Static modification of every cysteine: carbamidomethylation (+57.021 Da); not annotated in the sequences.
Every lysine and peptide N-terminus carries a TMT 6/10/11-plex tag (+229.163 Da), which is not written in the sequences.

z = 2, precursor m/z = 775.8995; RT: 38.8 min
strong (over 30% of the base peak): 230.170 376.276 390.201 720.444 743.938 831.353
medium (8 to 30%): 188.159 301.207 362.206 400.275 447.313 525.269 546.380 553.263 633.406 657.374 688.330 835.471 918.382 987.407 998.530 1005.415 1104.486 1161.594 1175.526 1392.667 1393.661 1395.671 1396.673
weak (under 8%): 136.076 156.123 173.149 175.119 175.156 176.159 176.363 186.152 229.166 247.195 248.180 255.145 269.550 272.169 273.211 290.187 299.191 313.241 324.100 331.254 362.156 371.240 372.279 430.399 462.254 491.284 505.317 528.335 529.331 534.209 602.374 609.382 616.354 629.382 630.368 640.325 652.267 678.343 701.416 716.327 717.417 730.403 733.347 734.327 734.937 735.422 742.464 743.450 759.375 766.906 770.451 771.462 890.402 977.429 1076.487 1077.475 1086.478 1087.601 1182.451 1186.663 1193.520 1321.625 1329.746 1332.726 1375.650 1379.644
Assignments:
136.08	Y immonium
230.17	whole tag
362.21	a1+
376.28	y1+
390.20	b1+
447.31	y2+
525.27	a2+
546.38	y3+
553.26	b2+
633.41	y4+
688.33	a3+
716.33	b3+
720.44	y5+
831.35	b4+
835.47	y6+
918.38	b5+
977.43	a6+
987.41	b6-H2O+
998.53	y7+
1005.42	b6+
1076.49	a7+
1086.48	b7-H2O+
1104.49	b7+
1161.59	y8+
1175.53	b8+
Best match: CYYDSSVAK
Assignment confidence: confident
Theoretical neutral mass: 1549.7852 Da | Backbone bonds with an ion: 8 of 8 | Source protein: Laminin subunit alpha-1 (Lama1, P19137) | Taxon: Mus musculus | Specificity: one end was not made by the enzyme | Stretches of unproven order: none

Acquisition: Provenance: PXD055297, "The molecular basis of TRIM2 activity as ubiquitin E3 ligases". The study covers Homo sapiens and Mus musculus. The study identifies ubiquitination substrates of the E3 ligase TRIM2 with ubiquitin-specific proximity labelling and TMT proteomics in transfected HEK293-T cells, maps TMEM106B ubiquitination sites and interactors, and profiles the full proteome of wild type versus TRIM2/TRIM3 double knockout mouse stem cell-derived neurons. Experimental condition: method: TMT isobaric labelling, high pH reversed-phase fractionation, nanoLC-MS/MS DDA; fraction: fraction 11. Protease used: trypsin. The method of fragmentation was HCD.